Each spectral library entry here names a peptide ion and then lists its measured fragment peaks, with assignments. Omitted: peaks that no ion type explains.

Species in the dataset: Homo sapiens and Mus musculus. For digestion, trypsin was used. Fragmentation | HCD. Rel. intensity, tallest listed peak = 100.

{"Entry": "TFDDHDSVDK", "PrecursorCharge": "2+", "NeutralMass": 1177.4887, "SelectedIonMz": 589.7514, "masses": [110.071, 120.081, 129.102, 130.086, 147.113, 221.128, 244.130, 249.124, 253.093, 262.139, 350.667, 364.151, 368.118, 408.177, 448.240, 456.686, 465.693, 483.150, 539.228, 563.267, 580.747, 616.236, 682.314, 700.325, 731.262, 800.279, 815.352, 818.291, 889.365, 899.344, 912.369, 913.353, 917.368, 930.380, 1014.384, 1032.389, 1077.450], "heights": [10, 37, 29, 20, 34, 100, 4, 13, 4, 20, 4, 4, 4, 5, 11, 3, 13, 5, 25, 10, 10, 3, 2, 18, 8, 5, 18, 8, 3, 6, 9, 2, 5, 62, 4, 14, 8], "ann": ["immonium H", "immonium F", "y1-H2O", "y1-NH3", "y1", "a2", "y2-H2O", "b2", "int(DH)", "y2", "y6++", "b3", "int(DDH)", "y7++", "y4", "y8-H2O++", "y8++", "int(DDHD)", "y9++", "y5", "p-H2O++", "b5", "y6-H2O", "y6", "b6", "b7-H2O", "y7", "b7", "a8", "b8-H2O", "y8-H2O", "y8-NH3", "b8", "y8", "b9-H2O", "b9", "y9"]}
Probability correct: 0.99

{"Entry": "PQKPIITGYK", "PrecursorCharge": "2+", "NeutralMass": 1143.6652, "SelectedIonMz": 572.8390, "masses": [129.102, 130.086, 136.076, 147.113, 198.123, 226.118, 310.175, 337.188, 354.213, 367.198, 468.245, 581.331, 773.453, 791.465, 919.559, 1047.626], "heights": [32, 8, 7, 16, 20, 58, 5, 5, 10, 9, 12, 9, 7, 100, 52, 7], "ann": ["y1-H2O", "y1-NH3", "immonium Y", "y1", "a2", "b2", "y2", "b3-NH3", "b3", "y3", "y4", "y5", "y7-H2O", "y7", "y8", "y9"]}
Probability correct: 0.99

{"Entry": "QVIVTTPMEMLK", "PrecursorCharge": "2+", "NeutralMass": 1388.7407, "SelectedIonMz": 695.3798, "masses": [129.102, 130.086, 147.113, 173.129, 183.113, 185.165, 200.139, 201.123, 210.123, 213.160, 228.134, 260.197, 323.208, 341.220, 358.140, 391.236, 489.185, 686.375, 686.866, 748.373, 849.420, 950.467, 981.508, 1049.538, 1112.555, 1162.621], "heights": [67, 32, 67, 11, 50, 52, 97, 20, 34, 16, 72, 13, 22, 23, 15, 15, 11, 38, 11, 83, 40, 100, 13, 77, 10, 84], "ann": ["y1-H2O", "y1-NH3", "y1", "int(VT-CO)", "int(VT-H2O)", "int(VI-CO)", "a2", "int(VT)", "b2-H2O", "int(VI)", "b2", "y2", "b3-H2O", "b3", "int(PME)", "y3", "int(PMEM)", "p-H2O++", "p-NH3++", "y6", "y7", "y8", "b9-H2O", "y9", "b10-H2O", "y10"]}
Probability correct: 0.99

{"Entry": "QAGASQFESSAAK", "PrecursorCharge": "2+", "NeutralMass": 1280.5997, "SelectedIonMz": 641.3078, "masses": [129.066, 129.102, 130.086, 147.113, 172.108, 182.092, 183.076, 198.088, 200.102, 216.098, 218.150, 239.113, 240.098, 257.124, 289.188, 310.151, 311.134, 376.219, 398.170, 463.250, 592.295, 632.302, 672.308, 673.294, 739.362, 801.355, 849.404, 850.393, 867.423, 888.392, 936.434, 937.418, 954.452, 975.416, 1025.474, 1046.454, 1082.511, 1117.486, 1153.531], "heights": [7, 24, 12, 26, 29, 15, 12, 5, 24, 14, 16, 6, 9, 8, 10, 9, 20, 10, 10, 23, 31, 100, 5, 7, 58, 8, 6, 17, 19, 6, 7, 6, 57, 7, 9, 10, 54, 11, 14], "ann": ["int(AG)", "y1-H2O", "y1-NH3", "y1", "a2", "b2-H2O", "b2-NH3", "int(SQ-H2O)", "b2", "int(SQ)", "y2", "b3-H2O", "b3-NH3", "b3", "y3", "b4-H2O", "b4-NH3", "y4", "b5-NH3", "y5", "y6", "p-H2O++", "b7-H2O", "b7-NH3", "y7", "b8-H2O", "y8-H2O", "y8-NH3", "y8", "b9-H2O", "y9-H2O", "y9-NH3", "y9", "b10-H2O", "y10", "b11-H2O", "y11", "b12-H2O", "y12"]}
Probability correct: 0.99